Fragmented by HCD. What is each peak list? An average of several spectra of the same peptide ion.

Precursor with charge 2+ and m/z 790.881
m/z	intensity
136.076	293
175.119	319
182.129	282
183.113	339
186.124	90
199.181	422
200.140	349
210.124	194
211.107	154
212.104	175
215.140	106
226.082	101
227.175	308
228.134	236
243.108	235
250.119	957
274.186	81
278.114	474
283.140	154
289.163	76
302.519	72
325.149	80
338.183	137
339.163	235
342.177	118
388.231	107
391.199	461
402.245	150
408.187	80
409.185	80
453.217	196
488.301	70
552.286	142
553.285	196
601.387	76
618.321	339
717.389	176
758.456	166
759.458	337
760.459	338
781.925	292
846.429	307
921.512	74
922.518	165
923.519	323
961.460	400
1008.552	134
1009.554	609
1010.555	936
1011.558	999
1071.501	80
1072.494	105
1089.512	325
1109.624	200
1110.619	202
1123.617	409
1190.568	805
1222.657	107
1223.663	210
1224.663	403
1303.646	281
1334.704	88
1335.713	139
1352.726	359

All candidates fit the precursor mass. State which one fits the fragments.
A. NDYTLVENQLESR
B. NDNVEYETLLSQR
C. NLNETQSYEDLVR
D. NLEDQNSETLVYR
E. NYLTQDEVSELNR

Candidate E, NYLTQDEVSELNR.

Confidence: 0.99
Ion assignments: 250.119 -> a2, 1190.568 -> y10, 278.114 -> b2, 391.199 -> b3, 961.460 -> y8, 618.321 -> y5, 1089.512 -> y9, 175.119 -> y1, 846.429 -> y7, 136.076 -> immonium Y, 1303.646 -> y11, 717.389 -> y6, 402.245 -> y3, 1072.494 -> y9-NH3, 1071.501 -> y9-H2O, 289.163 -> y2